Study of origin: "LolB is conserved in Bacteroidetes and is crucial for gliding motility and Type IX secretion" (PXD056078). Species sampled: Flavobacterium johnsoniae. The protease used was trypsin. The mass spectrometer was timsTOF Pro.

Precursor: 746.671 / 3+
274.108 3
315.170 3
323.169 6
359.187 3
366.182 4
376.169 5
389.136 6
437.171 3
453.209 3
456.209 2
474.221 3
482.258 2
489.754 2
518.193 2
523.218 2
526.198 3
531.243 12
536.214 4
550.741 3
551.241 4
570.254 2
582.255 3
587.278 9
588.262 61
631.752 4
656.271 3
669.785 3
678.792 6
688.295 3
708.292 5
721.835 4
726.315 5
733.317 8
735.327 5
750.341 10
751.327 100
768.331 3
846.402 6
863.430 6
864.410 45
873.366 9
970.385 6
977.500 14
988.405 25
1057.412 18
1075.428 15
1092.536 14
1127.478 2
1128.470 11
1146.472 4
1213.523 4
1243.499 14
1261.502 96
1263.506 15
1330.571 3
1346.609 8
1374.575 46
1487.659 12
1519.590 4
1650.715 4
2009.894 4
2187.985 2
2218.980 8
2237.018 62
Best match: LDHSEGSFDSADLIYGGDTQ[-17.0265]K (confidence 70%)
Annotation:
359.187  y3
366.182  b3
376.169  y7(2+)
437.171  internal SFDS
453.209  b4
456.209  y4-H2O
474.221  y4
531.243  y5
570.254  y6-H2O
582.255  b5
588.262  y6
678.792  b13-H2O(2+)
708.292  b7-H2O
726.315  b7
733.317  y7-H2O
735.327  b14-H2O(2+)
751.327  y7
846.402  y8-H2O
864.410  y8
873.366  b8
970.385  b9-H2O
977.500  y9
988.405  b9
1057.412  b10-H2O
1075.428  b10
1092.536  y10
1128.470  b11-H2O
1146.472  b11
1243.499  b12-H2O
1261.502  b12
1374.575  b13
1487.659  b14
1650.715  b15
2009.894  y19